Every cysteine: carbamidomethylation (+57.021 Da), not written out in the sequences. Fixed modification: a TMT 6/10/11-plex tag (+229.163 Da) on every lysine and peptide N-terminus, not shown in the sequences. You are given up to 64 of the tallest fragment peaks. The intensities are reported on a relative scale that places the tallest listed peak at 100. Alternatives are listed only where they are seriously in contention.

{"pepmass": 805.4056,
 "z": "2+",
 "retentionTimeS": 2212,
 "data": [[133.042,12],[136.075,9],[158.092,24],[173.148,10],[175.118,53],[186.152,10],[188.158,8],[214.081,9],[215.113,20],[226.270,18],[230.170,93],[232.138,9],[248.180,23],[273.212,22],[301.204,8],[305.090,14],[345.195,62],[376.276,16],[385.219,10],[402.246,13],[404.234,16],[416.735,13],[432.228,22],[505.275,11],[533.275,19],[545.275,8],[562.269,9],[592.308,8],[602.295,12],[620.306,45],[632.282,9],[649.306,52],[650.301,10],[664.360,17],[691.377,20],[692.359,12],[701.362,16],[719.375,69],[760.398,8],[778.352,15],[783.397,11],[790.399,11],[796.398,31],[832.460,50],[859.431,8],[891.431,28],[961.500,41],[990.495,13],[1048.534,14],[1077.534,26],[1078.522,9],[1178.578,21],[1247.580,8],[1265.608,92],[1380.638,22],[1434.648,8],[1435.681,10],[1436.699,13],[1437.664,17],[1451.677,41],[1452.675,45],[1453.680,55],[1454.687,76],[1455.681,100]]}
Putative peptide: DSTSVLESCGLGR
Estimated probability: 99%
Alternative assignments: none close
Modifications: only the fixed ones; Elemental formula: C62[13C]4H113N18[15N]O25S; Error: -0.9 ppm; Share of listed intensity explained: 55%; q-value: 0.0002; Source protein: Helicase SRCAP (SRCAP, Q6ZRS2); Protein positions: 3028-3040; Protein's organism: Homo sapiens; Order not shown by the fragments: G10-L11
Annotated peaks: imm. C(cam) = 133.04, y1-NH3 = 158.09, y1 = 175.12, y2-NH3 = 215.11, tag ion = 230.17, y2 = 232.14, int SCG = 305.09, b1 = 345.20, y4-NH3 = 385.22, y4 = 402.25, a2 = 404.23, b2 = 432.23, a3 = 505.28, b3 = 533.28, y5 = 562.27, a4 = 592.31, b4-H2O = 602.30, b4 = 620.31, y6-NH3 = 632.28, y6 = 649.31, a5 = 691.38, b5-H2O = 701.36, b5 = 719.38, y7 = 778.35, precursor-H2O++ = 796.40, b6 = 832.46, y8 = 891.43, b7 = 961.50, y9 = 990.50, b8 = 1048.53, y10 = 1077.53, y11 = 1178.58, b10-H2O = 1247.58, b12 = 1435.68

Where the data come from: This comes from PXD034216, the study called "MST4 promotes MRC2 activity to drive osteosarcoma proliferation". The biological material was derived from Homo sapiens. Recorded for this sample: strain: SaOS-2; material: osteosarcoma cells; tmt mix: MST4 overexpression and empty vector control, three replicates each. The proteins underwent trypsin digestion. Spectra were recorded on Orbitrap Fusion using HCD fragmentation.